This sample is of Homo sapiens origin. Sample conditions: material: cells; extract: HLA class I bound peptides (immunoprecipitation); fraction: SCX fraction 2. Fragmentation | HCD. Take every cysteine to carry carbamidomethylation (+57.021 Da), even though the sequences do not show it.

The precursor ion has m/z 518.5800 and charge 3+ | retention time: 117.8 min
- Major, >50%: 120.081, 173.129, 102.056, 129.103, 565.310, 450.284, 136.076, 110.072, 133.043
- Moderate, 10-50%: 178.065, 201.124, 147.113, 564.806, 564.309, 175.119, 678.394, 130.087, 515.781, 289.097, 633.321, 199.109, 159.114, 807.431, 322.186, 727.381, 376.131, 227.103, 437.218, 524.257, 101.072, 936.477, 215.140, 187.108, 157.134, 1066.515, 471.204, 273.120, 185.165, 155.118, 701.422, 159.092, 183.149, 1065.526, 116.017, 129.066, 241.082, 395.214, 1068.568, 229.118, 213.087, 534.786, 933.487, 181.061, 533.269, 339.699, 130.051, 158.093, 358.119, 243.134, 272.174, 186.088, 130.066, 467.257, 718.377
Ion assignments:
* 101.07 = immonium Q
* 102.06 = immonium E
* 120.08 = immonium F
* 129.10 = y1-H2O
* 130.09 = y1-NH3
* 133.04 = a1
* 147.11 = y1
* 289.10 = b2
* 339.70 = y5++
* 358.12 = b3-H2O
* 376.13 = b3
* 395.21 = y6-H2O++
* 450.28 = y3
* 471.20 = b4-H2O
* 524.26 = y8-H2O++
* 533.27 = y8++
* 565.31 = y4
* 633.32 = y10++
* 678.39 = y5
* 807.43 = y6
* 936.48 = y7
* 1065.53 = y8
Putative peptide: CQSLQ[+0.9840]EELDFRK
P(correct): 99%
Precursor error: -0.6 ppm
Matched intensity: 45%
Bond coverage: 9 of 11
Organism: Homo sapiens
Observed mass: 1552.718 Da
Residues whose order the peaks leave open: C1-Q2, F10-R11